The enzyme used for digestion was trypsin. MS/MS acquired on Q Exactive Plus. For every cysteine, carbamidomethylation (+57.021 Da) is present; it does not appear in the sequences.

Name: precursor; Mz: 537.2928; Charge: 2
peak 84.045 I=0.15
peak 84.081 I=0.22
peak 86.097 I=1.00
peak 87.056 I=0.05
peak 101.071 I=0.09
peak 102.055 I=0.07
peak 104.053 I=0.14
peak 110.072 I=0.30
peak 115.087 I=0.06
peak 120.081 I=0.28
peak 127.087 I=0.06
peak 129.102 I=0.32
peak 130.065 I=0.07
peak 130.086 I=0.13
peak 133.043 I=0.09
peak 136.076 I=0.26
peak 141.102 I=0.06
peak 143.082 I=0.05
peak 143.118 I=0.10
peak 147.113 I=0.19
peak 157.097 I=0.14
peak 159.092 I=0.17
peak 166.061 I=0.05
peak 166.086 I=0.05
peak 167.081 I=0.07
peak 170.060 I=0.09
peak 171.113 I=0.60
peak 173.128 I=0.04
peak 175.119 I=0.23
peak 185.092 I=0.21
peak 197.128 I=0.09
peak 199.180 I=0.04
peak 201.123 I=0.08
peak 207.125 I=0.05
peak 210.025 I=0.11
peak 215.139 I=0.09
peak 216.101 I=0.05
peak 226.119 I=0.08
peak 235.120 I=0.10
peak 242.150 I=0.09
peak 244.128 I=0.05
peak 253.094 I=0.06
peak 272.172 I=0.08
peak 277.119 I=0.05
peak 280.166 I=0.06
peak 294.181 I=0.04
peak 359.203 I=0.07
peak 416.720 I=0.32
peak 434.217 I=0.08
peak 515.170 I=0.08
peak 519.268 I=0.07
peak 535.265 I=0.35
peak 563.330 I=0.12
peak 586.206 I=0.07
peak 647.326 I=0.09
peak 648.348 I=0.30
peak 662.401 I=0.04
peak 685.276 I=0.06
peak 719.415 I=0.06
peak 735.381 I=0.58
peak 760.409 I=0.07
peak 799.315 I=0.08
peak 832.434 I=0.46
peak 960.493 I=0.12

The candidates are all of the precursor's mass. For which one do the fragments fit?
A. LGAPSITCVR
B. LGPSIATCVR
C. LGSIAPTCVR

LGAPSITCVR, option A. Matched b and y ions by option: 10 for A, 5 for B and 5 for C.

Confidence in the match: high, 99%
Peak annotations: 86.10: L/I immonium, 133.04: C(cam) immonium, 143.12: a(2), 157.10: int(PS-CO), 167.08: int(PS-H2O), 171.11: b(2), 173.13: int(SI-CO), 175.12: y(1), 185.09: int(PS), 197.13: int(IT-H2O), 201.12: int(SI), 215.14: int(IT), 226.12: int(GAP), 242.15: b(3), 416.72: y(7)++, 434.22: y(3), 535.27: y(4), 648.35: y(5), 735.38: y(6), 832.43: y(7), 960.49: y(9)